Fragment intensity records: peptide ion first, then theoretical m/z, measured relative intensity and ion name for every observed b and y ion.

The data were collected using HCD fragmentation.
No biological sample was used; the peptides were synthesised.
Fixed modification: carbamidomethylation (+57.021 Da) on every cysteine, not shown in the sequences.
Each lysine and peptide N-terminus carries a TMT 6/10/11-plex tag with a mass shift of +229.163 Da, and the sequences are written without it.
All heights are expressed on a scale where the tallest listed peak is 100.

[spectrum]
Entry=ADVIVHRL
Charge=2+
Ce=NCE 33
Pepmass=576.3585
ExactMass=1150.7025
Peak m/z,Int. %,label
288.203,14,y2
301.207,25,b1
416.234,94,b2
425.262,14,y3
426.259,3,y7(2+)
432.761,16,b6(2+)
510.811,100,b7(2+)
515.303,27,b3
524.330,14,y4
628.387,41,b4
637.414,13,y5
727.455,49,b5
736.483,50,y6
851.510,16,y7
864.514,10,b6

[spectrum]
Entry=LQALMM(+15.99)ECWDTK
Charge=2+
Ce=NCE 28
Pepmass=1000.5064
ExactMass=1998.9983
Peak m/z,Int. %,label
343.254,32,b1
376.276,20,y1
471.313,25,b2
477.323,100,y2
542.350,23,b3
592.350,13,y3
655.434,32,b4
778.430,6,y4
786.474,19,b5
829.383,5,y11(2+)
933.510,11,b6
938.460,14,y5
1062.552,6,b7
1067.503,7,y6
1214.538,8,y7
1222.583,3,b8
1345.579,5,y8
1458.663,5,y9
1523.689,12,b10
1529.700,3,y10
1657.759,3,y11

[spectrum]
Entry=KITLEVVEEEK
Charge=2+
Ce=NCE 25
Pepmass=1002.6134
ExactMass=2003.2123
Peak m/z,Int. %,label
376.276,100,y1
505.318,35,y2
587.428,33,b1
634.361,44,y3
700.512,29,b2
763.404,21,y4
801.560,11,b3
814.979,21,b10(2+)
862.472,21,y5
1043.687,24,b5
1090.583,14,y7
1142.755,19,b6
1241.823,17,b7
1370.866,25,b8
1417.799,26,y10
1499.909,22,b9
1628.951,45,b10

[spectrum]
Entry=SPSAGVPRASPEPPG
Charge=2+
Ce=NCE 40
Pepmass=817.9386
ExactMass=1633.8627
Peak m/z,Int. %,label
173.092,57,y2
270.145,100,y3
317.202,66,b1
491.288,8,b8(2+)
496.240,3,y5
501.287,7,b3
526.806,1,b9(2+)
570.322,4,b10(2+)
572.324,6,b4
583.272,2,y6
618.849,1,b11(2+)
629.346,23,b5
683.370,20,b12(2+)
728.414,32,b6
731.896,3,b13(2+)
907.463,8,y9
1006.532,1,y10
1063.553,4,y11
1134.590,3,y12
1221.622,4,y13
1318.675,22,y14
1365.732,3,b12

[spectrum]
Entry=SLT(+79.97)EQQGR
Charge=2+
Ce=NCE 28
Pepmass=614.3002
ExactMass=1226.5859
Peak m/z,Int. %,label
175.119,25,y1
232.140,11,y2
360.199,15,y3
430.286,11,b2
488.258,35,y4
611.300,12,b3
617.300,100,y5
740.343,7,b4
868.401,7,b5
996.460,9,b6

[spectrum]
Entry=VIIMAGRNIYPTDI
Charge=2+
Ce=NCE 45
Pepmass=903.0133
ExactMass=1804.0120
Peak m/z,Int. %,label
132.102,4,y1
247.129,7,y2
329.239,100,b1
442.323,60,b2
445.229,11,y4
485.807,10,b7(2+)
542.829,8,b8(2+)
555.407,58,b3
686.447,36,b4
757.484,20,b5
814.506,11,b6
1084.650,5,b8
1363.704,8,y12

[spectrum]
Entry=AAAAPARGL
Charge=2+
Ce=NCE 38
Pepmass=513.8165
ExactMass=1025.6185
Peak m/z,Int. %,label
189.123,3,y2
301.207,5,b1
328.198,4,y7(2+)
372.244,4,b2
419.758,7,b7(2+)
443.282,8,b3
448.269,1,b8(2+)
513.314,9,y5
514.319,100,b4
584.352,2,y6
655.389,3,y7
682.409,4,b6
726.426,6,y8

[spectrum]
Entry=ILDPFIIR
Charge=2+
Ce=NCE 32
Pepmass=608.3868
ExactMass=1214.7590
Peak m/z,Int. %,label
175.119,10,y1
343.254,7,b1
456.338,3,b2
571.365,89,b3
645.408,100,y5
668.418,2,b4
760.435,2,y6
815.486,8,b5
873.519,5,y7
928.570,7,b6
1041.655,4,b7

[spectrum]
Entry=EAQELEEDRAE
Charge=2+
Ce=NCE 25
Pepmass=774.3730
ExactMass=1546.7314
Peak m/z,Int. %,label
359.213,40,b1
375.199,100,y3
490.226,60,y4
619.268,20,y5
665.328,80,b9(2+)
687.351,40,b4
700.846,40,b10(2+)
800.435,20,b5
861.395,20,y7
929.478,40,b6
1058.520,40,b7
1173.547,60,b8
1189.533,20,y10

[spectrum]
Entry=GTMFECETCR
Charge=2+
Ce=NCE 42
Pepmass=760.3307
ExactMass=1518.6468
Peak m/z,Int. %,label
175.119,85,y1
287.192,26,b1
335.150,23,y2
388.239,56,b2
436.197,52,y3
519.280,100,b3
565.240,12,y4
666.348,61,b4
725.271,35,y5
795.391,70,b5
854.313,9,y6
955.422,16,b6
1001.382,16,y7
1084.464,9,b7
1132.422,8,y8